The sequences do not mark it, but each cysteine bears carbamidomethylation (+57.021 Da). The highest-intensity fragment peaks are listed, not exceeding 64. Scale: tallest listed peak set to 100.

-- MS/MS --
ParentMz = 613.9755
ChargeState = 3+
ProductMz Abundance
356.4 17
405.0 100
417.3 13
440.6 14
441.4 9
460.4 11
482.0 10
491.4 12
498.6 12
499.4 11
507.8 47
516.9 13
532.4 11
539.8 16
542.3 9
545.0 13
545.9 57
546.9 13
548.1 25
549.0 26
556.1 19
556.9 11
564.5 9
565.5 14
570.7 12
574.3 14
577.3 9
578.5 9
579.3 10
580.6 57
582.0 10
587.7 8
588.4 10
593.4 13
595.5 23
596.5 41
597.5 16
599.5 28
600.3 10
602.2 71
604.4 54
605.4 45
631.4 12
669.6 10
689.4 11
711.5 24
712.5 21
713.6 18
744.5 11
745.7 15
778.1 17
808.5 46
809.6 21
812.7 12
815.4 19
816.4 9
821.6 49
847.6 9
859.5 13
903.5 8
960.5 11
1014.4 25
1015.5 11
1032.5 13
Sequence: TPSEAEHKTDIVDGVNK 99%
Theoretical neutral mass: 1838.9010 Da
Bonds covered: 11 of 16
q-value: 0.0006
From protein: non-specific serine/threonine protein kinase (CGI_10026549, K1RBU9)
Assigned peaks: {"y4": 417.3, "y5": 532.4, "y6": 631.4, "y7": 744.5, "y8": 859.5, "y9": 960.5, "y10 2+": 545.0, "y14 2+": 778.1, "y15 2+": 821.6, "y16 3+": 580.6, "b9 2+": 491.4, "b10 2+": 549.0, "b16 2+": 847.6, "b11-H2O 2+": 596.5}

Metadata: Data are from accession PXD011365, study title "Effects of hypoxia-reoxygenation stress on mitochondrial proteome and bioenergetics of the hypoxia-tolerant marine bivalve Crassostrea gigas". Organism: Magallana gigas. Experimental condition: material: gill mitochondria; extract: phosphoprotein-enriched mitochondrial proteins. The peptides result from digestion with trypsin. Fragment tolerance: 0.5 m/z.